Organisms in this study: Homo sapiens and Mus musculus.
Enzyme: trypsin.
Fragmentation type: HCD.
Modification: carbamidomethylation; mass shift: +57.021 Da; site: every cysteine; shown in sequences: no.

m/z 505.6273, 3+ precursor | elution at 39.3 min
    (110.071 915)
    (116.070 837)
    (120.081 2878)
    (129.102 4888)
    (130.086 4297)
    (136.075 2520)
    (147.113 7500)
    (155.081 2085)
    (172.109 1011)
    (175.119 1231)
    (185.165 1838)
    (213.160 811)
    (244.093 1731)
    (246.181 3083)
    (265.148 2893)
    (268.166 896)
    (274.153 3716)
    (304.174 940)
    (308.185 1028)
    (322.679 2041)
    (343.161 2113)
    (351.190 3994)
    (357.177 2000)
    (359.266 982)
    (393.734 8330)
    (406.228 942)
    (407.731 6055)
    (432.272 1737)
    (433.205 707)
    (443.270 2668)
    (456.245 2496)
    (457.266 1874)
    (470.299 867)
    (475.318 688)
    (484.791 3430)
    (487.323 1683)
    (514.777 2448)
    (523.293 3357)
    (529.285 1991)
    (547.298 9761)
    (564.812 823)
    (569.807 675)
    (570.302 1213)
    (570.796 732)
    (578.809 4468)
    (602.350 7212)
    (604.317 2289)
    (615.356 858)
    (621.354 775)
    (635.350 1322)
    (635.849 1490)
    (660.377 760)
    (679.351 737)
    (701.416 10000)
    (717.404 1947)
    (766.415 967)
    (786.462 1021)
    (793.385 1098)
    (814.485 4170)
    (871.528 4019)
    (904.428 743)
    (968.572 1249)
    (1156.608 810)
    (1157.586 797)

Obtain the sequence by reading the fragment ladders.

The precursor sits at m/z 505.6273 with charge 3+, so the neutral mass is 1513.860 Da.

y ladder as read from the C-terminus, with water plus a proton (19.018) as the base:
y1 147.113: +128.095 = K
y2 246.181: +99.068 = V
y3 359.266: +113.085 = L/I
y4 487.323: +128.057 = Q
y5 602.350: +115.027 = D
y6 701.416: +99.066 = V
y8 871.528: +170.112 = tentatively A + V, or G + L/I, order unknown
y9 968.572: +97.044 = P
From the final y ion to the full peptide (MH+): 546.30 = residues left unassigned

b ladder, starting at 1.007 for a proton, read from the N-terminus:
b2 304.174: +303.167 = tentatively F + R, order unknown
b3 432.272: +128.098 = K
b4 547.298: +115.026 = D
b? 1156.608: +609.310 = residues left unassigned
From the last b ion to the whole peptide (MH+, less water): 340.25 = residues left unassigned

That gives {303.167}KDP{170.112}VDQLVK; these steps do not settle the rest. Each L may be isoleucine.

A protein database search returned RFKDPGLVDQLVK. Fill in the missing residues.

RF accounts for the 303.167 gap (calc. 303.170).
GL accounts for the 170.112 gap (calc. 170.106).
Its calculated mass is 1513.862 Da, and the precursor gives 1513.860.

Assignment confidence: confident, 99%
Ion assignments:
701.42	y6
547.30	b4
147.11	y1
602.35	y5
407.73	b7++
129.10	y1-H2O
578.81	b10++
130.09	y1-NH3
871.53	y8
351.19	b6++
274.15	b4++
484.79	y9++
246.18	y2
265.15	b4-H2O++
120.08	Imm-F
456.25	int. LVDQ
514.78	b9++
343.16	int. VDQ
155.08	int. PG
322.68	b5++
357.18	int. DQL
529.29	b4-H2O
457.27	b8++
185.17	int. LV-CO
432.27	b3
244.09	int. DQ
487.32	y4
635.85	b11++ 13C
635.35	b11++
968.57	y9
359.27	y3
304.17	b2
268.17	int. PGL
470.30	y4-NH3
213.16	int. LV
1156.61	b10
569.81	b10-H2O++